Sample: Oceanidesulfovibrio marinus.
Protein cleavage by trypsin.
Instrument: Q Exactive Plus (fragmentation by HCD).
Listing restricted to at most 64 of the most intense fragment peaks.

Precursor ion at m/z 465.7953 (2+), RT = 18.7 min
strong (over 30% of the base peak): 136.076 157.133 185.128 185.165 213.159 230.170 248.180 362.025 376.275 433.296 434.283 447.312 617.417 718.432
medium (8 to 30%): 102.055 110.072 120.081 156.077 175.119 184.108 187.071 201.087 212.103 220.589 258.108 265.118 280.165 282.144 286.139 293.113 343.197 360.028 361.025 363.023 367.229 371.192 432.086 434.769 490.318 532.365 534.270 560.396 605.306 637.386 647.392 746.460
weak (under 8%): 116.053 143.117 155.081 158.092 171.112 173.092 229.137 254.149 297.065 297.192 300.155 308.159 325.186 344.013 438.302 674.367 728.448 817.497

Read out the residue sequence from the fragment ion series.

Precursor neutral mass is 929.576 Da (m/z 465.7953, charge state 2+).

y series, read from the C-terminus, beginning at water plus a proton (19.018):
y1 376.275: +357.257 = K(+229.16)
y2 447.312: +71.037 = A
y3 560.396: +113.084 = L/I
y4 617.417: +57.021 = G
y5 746.460: +129.043 = E
y6 817.497: +71.037 = A
How far from the last y ion to MH+? 113.09 = L/I

b ladder from the N-terminus, baseline proton = 1.007:
b2 185.128: +184.121 = a gap that fits A + L/I (order open)
b(n) 371.192: +186.064 = a gap that fits W, or A + D, or E + G (order open)
Remainder from the last b ion to MH+ minus water: 541.38 = a gap, left open

Calculated mass 929.575 Da; matched peptide LAEGLAK[TMT6plex]. The mass differences alone cannot distinguish L from I.

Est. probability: 99%
Fragment matches: 102.06 immonium E | 157.13 a2 | 185.13 b2 | 230.17 cleaved tag | 258.11 AEG internal | 282.14 EGL-18 internal | 300.16 EGL internal | 343.20 a4 | 371.19 b4 | 376.28 y1 | 447.31 y2 | 560.40 y3 | 617.42 y4 | 728.45 y5-18 | 746.46 y5 | 817.50 y6